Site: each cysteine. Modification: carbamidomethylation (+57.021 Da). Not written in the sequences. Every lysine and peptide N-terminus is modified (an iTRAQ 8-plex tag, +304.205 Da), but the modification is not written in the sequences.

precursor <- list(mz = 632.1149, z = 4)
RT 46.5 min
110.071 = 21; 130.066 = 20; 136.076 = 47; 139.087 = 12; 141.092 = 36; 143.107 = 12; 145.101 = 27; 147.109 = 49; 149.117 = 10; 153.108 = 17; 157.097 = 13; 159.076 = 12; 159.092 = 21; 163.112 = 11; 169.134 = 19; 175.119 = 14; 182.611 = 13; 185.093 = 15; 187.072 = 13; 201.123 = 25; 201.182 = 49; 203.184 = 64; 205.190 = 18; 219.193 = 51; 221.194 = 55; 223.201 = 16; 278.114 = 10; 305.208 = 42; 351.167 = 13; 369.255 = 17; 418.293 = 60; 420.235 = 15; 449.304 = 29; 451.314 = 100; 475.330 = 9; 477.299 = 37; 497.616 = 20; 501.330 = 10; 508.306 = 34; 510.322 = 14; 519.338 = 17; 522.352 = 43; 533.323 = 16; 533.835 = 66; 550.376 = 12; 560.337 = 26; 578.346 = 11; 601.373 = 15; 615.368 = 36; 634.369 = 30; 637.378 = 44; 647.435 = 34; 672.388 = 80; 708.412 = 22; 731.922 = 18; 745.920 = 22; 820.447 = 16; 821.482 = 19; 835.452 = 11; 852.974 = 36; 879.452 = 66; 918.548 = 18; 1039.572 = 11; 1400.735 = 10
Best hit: LTDKYNFVDIADAK (99%)
Molecular formula: C94[13C]21H185N26[15N]3O33; Mass error: -0.0 ppm; Share of listed intensity explained: 37%; Cleavages seen: 12 of 13; Precursor neutral mass: 2524.430 Da; Residues whose order the peaks leave open: V8-D9
Peak assignments:
- Y immonium, 136.08
- intact tag, 305.21
- b1, 418.29
- y1, 451.31
- b2-H2O, 501.33
- b2, 519.34
- y2, 522.35
- b4++, 533.84
- b5++, 615.37
- b3, 634.37
- y3, 637.38
- b6++, 672.39
- y4, 708.41
- b7++, 745.92
- b9++, 852.97

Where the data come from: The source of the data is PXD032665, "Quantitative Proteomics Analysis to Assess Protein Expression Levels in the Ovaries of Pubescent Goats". The biological material was derived from Capra hircus. Experimental condition: strain: Anhui white goat; material: ovary; itraq mix: prepubertal and pubertal ovaries. The sample was digested using trypsin. Instrument of acquisition: Q Exactive HF.